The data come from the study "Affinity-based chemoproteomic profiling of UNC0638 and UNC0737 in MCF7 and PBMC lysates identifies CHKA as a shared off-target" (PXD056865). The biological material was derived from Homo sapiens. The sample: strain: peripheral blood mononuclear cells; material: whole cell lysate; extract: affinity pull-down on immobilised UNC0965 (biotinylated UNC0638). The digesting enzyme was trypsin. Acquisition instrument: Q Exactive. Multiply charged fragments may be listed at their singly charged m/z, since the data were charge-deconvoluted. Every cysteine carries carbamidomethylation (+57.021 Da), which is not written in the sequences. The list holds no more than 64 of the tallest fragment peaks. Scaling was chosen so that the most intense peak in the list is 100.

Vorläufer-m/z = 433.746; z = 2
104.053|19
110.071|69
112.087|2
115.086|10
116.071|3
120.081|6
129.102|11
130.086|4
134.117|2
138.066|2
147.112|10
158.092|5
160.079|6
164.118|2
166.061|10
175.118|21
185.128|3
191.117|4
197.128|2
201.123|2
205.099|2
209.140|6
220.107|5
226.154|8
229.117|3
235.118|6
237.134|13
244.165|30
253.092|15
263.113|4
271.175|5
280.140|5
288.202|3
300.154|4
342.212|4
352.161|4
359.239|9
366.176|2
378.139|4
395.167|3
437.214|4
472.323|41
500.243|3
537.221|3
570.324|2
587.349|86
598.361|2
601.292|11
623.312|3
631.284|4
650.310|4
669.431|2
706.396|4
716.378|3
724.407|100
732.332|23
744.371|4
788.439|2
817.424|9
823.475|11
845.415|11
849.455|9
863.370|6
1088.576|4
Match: [Carbamyl]-VHDLALR (prob. 90%)
PTMs: carbamylation on the N-terminus
Molecular formula: C37H63N13O11
Matched intensity: 59%
Bond coverage: 6 of 6
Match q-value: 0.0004
Protein match: Putative RNA-binding protein Luc7-like 2 (LUC7L2, Q9Y383)
Taxon: Homo sapiens
Precursor neutral mass: 865.477 Da
Stretches of unproven order: none
Fragment matches: y1 = 175.118, y2 = 288.202, y3 = 359.239, y4 = 472.323, y5 = 587.349, y6 = 724.407, b2 = 280.140, b3 = 395.167, y1-NH3 = 158.092, y2-NH3 = 271.175, y3-NH3 = 342.212, y5-NH3 = 570.324, y6-H2O = 706.396, a1 = 115.086, internal LA = 185.128, internal DL-CO = 201.123, internal DL = 229.117, internal HD = 253.092, internal DLA = 300.154, internal HDL = 366.176, internal HDLA = 437.214, Imm-H = 110.071, Imm-R-NH3 = 112.087